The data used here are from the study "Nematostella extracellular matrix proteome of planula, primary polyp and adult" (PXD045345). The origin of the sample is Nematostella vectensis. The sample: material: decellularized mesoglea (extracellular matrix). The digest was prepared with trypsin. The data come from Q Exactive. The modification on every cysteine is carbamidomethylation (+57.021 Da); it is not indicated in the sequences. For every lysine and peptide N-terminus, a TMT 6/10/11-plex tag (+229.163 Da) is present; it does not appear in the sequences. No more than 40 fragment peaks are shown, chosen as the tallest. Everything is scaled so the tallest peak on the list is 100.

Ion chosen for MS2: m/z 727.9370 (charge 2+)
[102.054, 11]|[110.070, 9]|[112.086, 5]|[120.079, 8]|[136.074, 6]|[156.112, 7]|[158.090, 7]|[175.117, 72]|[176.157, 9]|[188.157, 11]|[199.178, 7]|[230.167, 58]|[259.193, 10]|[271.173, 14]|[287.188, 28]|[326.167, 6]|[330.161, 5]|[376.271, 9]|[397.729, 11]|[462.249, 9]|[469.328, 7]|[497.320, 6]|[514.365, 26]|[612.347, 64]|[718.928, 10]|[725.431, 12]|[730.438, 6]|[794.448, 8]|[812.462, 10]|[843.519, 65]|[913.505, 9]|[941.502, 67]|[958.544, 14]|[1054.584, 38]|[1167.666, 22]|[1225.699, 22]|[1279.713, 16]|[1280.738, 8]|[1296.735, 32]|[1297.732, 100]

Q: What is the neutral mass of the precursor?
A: First m/z − 1.00728, then × 2: 1453.859 Da.

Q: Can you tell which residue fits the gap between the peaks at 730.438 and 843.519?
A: The gap equals 113.081 and corresponds to leucine or isoleucine (L/I), which has a residue mass of 113.084.

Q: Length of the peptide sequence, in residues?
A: Its length is 11 residues.

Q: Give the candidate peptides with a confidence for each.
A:
- GPLDLSEIIIR [firm, 99%]

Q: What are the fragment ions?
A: 102.054 -> E immonium | 112.086 -> R-NH3 immonium | 158.090 -> y1-NH3 | 175.117 -> y1 | 230.167 -> whole tag | 259.193 -> a1 | 271.173 -> y2-NH3 | 287.188 -> b1 | 326.167 -> PLD internal | 330.161 -> LSE internal | 469.328 -> a3 | 497.320 -> b3 | 514.365 -> y4 | 612.347 -> b4 | 718.928 -> precursor-H2O 2+ | 725.431 -> b5 | 730.438 -> y6 | 794.448 -> b6-H2O | 812.462 -> b6 | 843.519 -> y7 | 913.505 -> a7 | 941.502 -> b7 | 958.544 -> y8 | 1054.584 -> b8 | 1167.666 -> b9 | 1280.738 -> b10

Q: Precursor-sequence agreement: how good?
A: Using the theoretical m/z of 727.9426, one obtains an error of -7.7 ppm.

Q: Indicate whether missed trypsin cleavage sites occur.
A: No missed cleavages.